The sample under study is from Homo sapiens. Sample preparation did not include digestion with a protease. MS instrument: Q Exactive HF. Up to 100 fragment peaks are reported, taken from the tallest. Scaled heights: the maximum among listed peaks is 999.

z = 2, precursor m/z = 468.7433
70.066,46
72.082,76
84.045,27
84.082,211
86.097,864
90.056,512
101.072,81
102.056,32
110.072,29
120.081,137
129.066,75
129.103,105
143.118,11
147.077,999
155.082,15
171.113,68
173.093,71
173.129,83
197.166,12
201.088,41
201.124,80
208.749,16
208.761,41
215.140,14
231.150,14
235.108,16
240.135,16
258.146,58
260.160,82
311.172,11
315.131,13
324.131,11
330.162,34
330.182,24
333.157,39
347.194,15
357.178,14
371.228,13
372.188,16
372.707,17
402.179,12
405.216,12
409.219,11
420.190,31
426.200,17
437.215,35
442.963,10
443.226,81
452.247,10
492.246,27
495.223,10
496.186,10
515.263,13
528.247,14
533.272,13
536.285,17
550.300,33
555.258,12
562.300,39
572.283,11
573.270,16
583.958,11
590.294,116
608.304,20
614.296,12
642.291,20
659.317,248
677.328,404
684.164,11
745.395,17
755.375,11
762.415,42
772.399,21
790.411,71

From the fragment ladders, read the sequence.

In neutral form, the 2+ precursor at m/z 468.7433 has a mass of 935.472 Da.

For the y series, read from the C-terminus and start from water plus a proton (19.018):
y1 90.056: +71.038 = A
y2 147.077: +57.021 = G
y3 260.160: +113.083 = L/I
y4 347.194: +87.034 = S
Whole peptide (MH+) minus the last y ion: 589.29 = an unassigned stretch

Take a proton (1.007) as the start and read the b series from the N-terminus:
b2 258.146: +257.139 = a gap (could be E + K, or R + T, in either order)
b3 372.188: +114.042 = N
b4 443.226: +71.038 = A
b5 590.294: +147.068 = F
b6 677.328: +87.034 = S
b7 790.411: +113.083 = L/I
Final b -> MH+ less water: 128.06 = a gap (could be Q, or A + G, in either order)

That gives {257.139}NAFSLGA; these steps do not settle the rest. Leu and Ile weigh the same, so both are written L.

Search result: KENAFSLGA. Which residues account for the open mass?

KE accounts for the 257.139 gap (calc. 257.138).
The peptide's calculated mass is 935.471 Da.

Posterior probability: 99%
Peaks accounted for: 147.077 y2+; 86.097 Imm-L/I; 90.056 y1+; 677.328 b6+; 659.317 b6-H2O+; 84.082 Imm-K-NH3; 120.081 Imm-F; 590.294 b5+; 173.129 internal SL-CO; 260.160 y3+; 443.226 b4+; 201.124 internal SL; 129.066 y2-H2O+; 790.411 b7+; 171.113 internal LG; 258.146 b2+; 762.415 a7+; 562.300 a5+; 333.157 internal NAF; 330.162 b6-H2O++; 102.056 Imm-E; 420.190 internal NAFS; 84.045 Imm-E-H2O; 772.399 b7-H2O+; 426.200 b4-NH3+; 240.135 b2-H2O+; 573.270 b5-NH3+; 372.188 b3+; 235.108 internal FS; 347.194 y4+; 315.131 internal ENA; 405.216 internal FSLG; 143.118 internal LG-CO; 572.283 b5-H2O+